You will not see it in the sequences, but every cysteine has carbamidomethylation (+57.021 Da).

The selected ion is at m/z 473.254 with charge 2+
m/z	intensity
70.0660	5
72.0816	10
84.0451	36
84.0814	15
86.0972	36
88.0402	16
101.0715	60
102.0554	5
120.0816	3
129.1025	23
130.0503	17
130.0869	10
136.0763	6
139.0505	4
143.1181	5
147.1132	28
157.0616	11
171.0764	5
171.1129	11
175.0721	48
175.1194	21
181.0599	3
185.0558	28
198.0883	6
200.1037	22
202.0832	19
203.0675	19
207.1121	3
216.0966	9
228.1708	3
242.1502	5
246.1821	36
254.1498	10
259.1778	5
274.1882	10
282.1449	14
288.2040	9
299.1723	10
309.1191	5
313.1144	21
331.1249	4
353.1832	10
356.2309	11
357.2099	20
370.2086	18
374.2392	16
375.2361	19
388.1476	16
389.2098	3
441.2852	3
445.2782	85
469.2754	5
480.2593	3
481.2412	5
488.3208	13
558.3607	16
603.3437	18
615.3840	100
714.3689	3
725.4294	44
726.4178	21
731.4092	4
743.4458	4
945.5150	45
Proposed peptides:
1. DSQGIAQVK | very strong
PTMs: none | Monoisotopic mass: 944.4927 Da | Matched intensity: 70% | Cleavages seen: 7 of 8 | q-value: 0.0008 | Measured neutral mass: 944.493 Da | Residues the ladder does not order: D1-S2
Ions assigned: 147.1132 is y1; 246.1821 is y2; 374.2392 is y3; 445.2782 is y4; 558.3607 is y5; 615.3840 is y6; 743.4458 is y7; 203.0675 is b2; 331.1249 is b3; 388.1476 is b4; 129.1025 is y1-H2O; 130.0869 is y1-NH3; 228.1708 is y2-H2O; 356.2309 is y3-H2O; 357.2099 is y3-NH3; 726.4178 is y7-NH3; 185.0558 is b2-H2O; 313.1144 is b3-H2O; 88.0402 is a1; 175.0721 is a2; 143.1181 is int GI-CO; 171.1129 is int GI; 198.0883 is int SQ-H2O; 200.1037 is int AQ; 216.0966 is int SQ; 242.1502 is int GIA; 299.1723 is int QGI; 370.2086 is int QGIA; 72.0816 is Imm-V; 84.0451 is Imm-Q-NH3; 84.0814 is Imm-K-NH3; 86.0972 is Imm-L/I; 101.0715 is Imm-Q

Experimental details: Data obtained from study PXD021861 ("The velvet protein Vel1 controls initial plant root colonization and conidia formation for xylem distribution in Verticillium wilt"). Taxon: Verticillium dahliae JR2. Experimental condition: strain: JR2; material: mycelium; medium: potato dextrose medium; time: 72 h growth; extract: GFP-Trap affinity pull-down. Protease for the digest: trypsin. Recorded on Q Exactive HF. The software merged each recognised isotope cluster into one peak at charge 1.